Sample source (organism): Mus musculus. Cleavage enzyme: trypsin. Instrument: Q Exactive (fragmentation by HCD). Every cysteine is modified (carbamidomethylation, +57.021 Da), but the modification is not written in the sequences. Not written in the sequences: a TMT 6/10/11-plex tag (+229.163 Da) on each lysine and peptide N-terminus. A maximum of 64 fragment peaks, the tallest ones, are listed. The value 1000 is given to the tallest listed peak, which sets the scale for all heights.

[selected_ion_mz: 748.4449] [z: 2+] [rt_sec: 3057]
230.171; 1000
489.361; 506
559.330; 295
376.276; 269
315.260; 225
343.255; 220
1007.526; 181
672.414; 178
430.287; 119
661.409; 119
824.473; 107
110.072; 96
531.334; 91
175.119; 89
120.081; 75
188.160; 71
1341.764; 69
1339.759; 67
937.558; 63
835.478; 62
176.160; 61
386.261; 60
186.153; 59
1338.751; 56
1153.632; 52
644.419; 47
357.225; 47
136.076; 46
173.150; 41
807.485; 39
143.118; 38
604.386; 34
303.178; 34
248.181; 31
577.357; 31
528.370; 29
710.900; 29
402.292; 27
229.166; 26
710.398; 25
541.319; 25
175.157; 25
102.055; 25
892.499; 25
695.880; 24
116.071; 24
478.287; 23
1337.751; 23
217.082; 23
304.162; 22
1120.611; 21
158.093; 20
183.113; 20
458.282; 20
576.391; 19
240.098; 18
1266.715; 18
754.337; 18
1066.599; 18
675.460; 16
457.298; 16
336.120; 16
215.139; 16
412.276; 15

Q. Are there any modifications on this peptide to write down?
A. Yes. To report: deamidation on Q3.

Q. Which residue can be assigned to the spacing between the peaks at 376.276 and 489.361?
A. The gap amounts to 113.085; the matching residue is leucine or isoleucine (L/I) at residue mass 113.084.

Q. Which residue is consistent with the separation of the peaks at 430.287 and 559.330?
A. The separation is 129.043, consistent with glutamine (Q) with deamidation at residue mass 129.043.

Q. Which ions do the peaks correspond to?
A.
  376.276 y1
  489.361 y2
  604.386 y3
  661.409 y4
  824.473 y5
  937.558 y6
  1066.599 y7
  1153.632 y8
  343.255 b1
  430.287 b2
  559.330 b3
  672.414 b4
  835.478 b5
  892.499 b6
  1007.526 b7
  1120.611 b8
  412.276 b2-18
  541.319 b3-18
  315.260 a1
  402.292 a2
  531.334 a3
  644.419 a4
  807.485 a5
  217.082 internal SQ(deam)
  336.120 internal YGD
  136.076 imm. Y
  230.171 cleaved tag

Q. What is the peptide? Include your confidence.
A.
#1 ISQ(deam)LYGDLK (confidence 99%)

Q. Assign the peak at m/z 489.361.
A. mz=489.361; ion=y2; description=the last 2 residues (LK), charge 1+